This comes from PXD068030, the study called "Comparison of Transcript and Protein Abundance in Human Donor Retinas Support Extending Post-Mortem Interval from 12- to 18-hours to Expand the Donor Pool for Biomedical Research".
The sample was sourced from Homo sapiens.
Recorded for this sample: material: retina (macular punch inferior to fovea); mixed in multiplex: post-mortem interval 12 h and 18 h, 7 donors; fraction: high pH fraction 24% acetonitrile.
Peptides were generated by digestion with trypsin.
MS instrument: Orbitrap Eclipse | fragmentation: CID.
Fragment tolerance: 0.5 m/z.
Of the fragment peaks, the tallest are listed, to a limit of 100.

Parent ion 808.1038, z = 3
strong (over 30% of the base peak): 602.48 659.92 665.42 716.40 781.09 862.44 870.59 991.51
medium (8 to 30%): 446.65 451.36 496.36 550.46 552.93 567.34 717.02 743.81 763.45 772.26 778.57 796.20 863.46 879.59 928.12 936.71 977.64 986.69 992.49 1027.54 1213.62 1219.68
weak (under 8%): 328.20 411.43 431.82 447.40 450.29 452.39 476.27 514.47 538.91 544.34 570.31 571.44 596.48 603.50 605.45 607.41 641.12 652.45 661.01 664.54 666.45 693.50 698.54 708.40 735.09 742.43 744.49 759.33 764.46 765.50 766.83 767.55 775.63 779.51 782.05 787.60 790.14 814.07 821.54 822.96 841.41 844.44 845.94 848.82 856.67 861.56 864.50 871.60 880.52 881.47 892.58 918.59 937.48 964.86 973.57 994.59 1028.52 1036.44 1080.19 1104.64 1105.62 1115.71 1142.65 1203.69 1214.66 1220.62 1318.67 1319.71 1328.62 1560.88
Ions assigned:
y4	476.27
y5 +M	607.41
y6 +T	708.40
y7 +G	765.50
y8 +P	862.44
y11 +DLE	1219.68
b2 +(tmtpro)-YV	567.34
b3 +P	664.54
b4 +R(cit)	821.54
b5 +A	892.58
b5(2+)	446.65
b8 +VLV	1203.69
b8(2+)	602.48
b11 +DLE	1560.88
b11(2+)	781.09
y8-18	844.44
y9(2+) or b6(2+)	496.36
y10(2+) or b7(2+)	552.93
y12(2+) or b9(2+)	659.92
y13(2+) or b10(2+)	716.40
y9 or b6	991.51
y8 iso1	863.46
y11 iso1	1220.62
Call: (tmtpro)-YVPR(cit)AVLVDLEPGTMDSVR (confidence 90%)
Elemental formula: C101[13C]7H177N25[15N]2O33S
Intensity explained: 46%
Backbone bonds with an ion: 10 of 18
Neutral mass: 2421.290 Da
Stretches of unproven order: Y1-V2, V6-V8, D9-E11, D16-R19